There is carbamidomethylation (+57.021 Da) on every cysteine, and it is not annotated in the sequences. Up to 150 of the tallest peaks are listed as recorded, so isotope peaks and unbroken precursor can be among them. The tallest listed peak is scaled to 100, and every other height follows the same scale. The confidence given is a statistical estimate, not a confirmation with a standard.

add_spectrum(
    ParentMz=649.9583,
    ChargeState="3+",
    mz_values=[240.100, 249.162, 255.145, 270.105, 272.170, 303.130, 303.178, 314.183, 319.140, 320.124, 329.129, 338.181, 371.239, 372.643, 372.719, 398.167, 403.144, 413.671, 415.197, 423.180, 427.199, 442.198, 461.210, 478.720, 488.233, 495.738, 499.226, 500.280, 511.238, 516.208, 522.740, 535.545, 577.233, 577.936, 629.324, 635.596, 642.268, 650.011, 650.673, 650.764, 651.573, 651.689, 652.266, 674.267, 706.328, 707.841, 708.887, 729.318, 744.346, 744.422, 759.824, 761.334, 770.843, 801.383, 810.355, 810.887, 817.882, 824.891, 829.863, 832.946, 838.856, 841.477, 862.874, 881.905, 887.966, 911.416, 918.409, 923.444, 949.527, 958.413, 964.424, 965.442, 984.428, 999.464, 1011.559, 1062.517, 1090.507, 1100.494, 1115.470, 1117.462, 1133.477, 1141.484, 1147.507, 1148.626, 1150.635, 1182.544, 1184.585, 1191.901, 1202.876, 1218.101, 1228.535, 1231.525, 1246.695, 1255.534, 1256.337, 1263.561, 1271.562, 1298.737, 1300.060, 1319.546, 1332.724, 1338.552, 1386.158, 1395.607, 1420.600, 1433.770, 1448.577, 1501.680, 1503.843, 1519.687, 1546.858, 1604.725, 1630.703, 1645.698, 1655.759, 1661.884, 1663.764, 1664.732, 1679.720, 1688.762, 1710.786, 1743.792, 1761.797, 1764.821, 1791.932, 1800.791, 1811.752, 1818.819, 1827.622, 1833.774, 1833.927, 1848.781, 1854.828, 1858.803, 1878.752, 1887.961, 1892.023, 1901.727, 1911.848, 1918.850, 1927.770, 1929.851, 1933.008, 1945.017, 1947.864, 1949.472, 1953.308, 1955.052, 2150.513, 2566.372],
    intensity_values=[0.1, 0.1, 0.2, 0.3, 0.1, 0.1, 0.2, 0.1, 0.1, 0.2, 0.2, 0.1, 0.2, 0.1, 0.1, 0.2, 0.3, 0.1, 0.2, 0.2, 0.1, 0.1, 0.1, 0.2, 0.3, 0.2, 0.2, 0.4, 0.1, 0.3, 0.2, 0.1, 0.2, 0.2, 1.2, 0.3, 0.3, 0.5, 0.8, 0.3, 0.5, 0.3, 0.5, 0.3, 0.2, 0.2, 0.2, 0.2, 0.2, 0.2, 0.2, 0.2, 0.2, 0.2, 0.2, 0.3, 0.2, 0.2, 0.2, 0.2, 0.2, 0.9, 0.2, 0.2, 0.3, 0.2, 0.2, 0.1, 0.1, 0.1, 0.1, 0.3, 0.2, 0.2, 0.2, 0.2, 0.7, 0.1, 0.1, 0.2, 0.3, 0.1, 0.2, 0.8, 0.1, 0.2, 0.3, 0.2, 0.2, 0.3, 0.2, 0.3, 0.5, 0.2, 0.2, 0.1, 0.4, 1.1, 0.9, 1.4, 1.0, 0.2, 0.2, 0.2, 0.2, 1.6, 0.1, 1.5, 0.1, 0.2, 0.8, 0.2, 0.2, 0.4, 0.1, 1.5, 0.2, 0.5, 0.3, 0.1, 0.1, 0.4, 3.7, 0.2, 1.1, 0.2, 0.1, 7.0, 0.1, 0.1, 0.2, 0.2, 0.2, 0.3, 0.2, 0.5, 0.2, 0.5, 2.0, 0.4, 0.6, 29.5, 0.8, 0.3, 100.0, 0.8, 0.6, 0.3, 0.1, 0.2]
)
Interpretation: EGPYSISVLYGDEEVPR and a calcium ion in place of two protons (+37.947 Da), position not fixed by the fragments (confidence 40%); alternatively anything else (confidence 60%)
Observed mass: 1946.853 Da
Peak labels:
m/z 1947.864: precursor
m/z 1818.819: y16
m/z 1761.797: y15
m/z 1501.680: y13
m/z 1319.546: b12
m/z 629.324: y5
m/z 1664.732: y14
m/z 500.280: y4
m/z 1743.792: y15-H2O
m/z 516.208: b5-H2O
m/z 1420.600: a13
m/z 255.145: y2-NH3
m/z 371.239: y3
m/z 1448.577: b13
m/z 272.170: y2
m/z 1115.470: y9

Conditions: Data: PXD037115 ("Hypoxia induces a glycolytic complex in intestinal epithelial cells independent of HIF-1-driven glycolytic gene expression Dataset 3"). The specimen is from Homo sapiens. Experimental condition: strain: Caco-2; material: cells. Proteins were digested with trypsin. Acquisition was done on Q Exactive. Fragment peaks have been charge-reduced to 1+ wherever their charge could be determined.